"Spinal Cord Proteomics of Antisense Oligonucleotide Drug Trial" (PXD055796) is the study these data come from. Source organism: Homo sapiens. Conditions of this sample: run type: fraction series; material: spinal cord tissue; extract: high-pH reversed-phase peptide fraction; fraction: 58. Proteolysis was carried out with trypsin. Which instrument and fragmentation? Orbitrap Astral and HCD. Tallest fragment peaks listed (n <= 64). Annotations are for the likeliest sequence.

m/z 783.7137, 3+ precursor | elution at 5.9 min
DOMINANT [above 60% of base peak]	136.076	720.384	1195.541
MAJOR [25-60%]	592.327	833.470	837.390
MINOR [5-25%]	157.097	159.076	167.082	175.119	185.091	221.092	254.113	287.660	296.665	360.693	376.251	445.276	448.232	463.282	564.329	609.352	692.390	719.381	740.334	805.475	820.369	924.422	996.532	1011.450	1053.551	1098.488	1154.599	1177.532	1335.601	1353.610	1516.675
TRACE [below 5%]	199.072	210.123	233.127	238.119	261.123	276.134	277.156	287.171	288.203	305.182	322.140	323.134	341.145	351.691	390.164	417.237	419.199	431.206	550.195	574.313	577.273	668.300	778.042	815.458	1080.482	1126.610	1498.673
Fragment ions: 175.119 is y1 +R | 288.203 is y2 +L | 448.232 is y3 +C[Carbamidomethyl] | 577.273 is y4 +E | 740.334 is y5 +Y | 837.390 is y6 +P | 419.199 is y6^2 | 924.422 is y7 +S | 1011.450 is y8 +S | 1098.488 is y9 +S | 1195.541 is y10 +P | 1353.610 is y12 +GT | 1516.675 is y13 +Y | 376.251 is b1 +[TMTpro]-A | 463.282 is b2 +S | 592.327 is b3 +E | 720.384 is b4 +Q | 833.470 is b5 +I | 996.532 is b6 +Y | 1053.551 is b7 +G | 1154.599 is b8 +T | 431.206 is y3-NH3 | 820.369 is y6-NH3 | 1080.482 is y9-H2O | 1177.532 is y10-H2O | 1335.601 is y12-H2O | 668.300 is y12-H2O^2 | 1498.673 is y13-H2O | 445.276 is b2-H2O | 574.313 is b3-H2O | 815.458 is b5-H2O | 564.329 is a3 | 692.390 is a4 | 805.475 is a5 | 1126.610 is a8 | 778.042 is prec-NH3^3 | 157.097 is int PS-CO | 159.076 is int GT | 167.082 is int PS-H2O | 185.091 is int PS | 221.092 is int YG | 233.127 is int PY-CO | 261.123 is int PY | 277.156 is int IY | 322.140 is int YGT | 390.164 is int PYE | 550.195 is int PYEC[Carbamidomethyl] | 136.076 is Imm-Y
Likeliest peptide: [TMTpro]-ASEQIYGTPSSSPYEC[Carbamidomethyl]LR
Reliability: 99%
Not ruled out: n/a
Mods: a TMTpro tag on the N-terminus and carbamidomethylation on C16
Matched intensity: 89%
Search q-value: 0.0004
Source protein: Dynactin subunit 1 (DCTN1, Q14203)
Precursor neutral mass: 2348.119 Da
Order taken from the database: none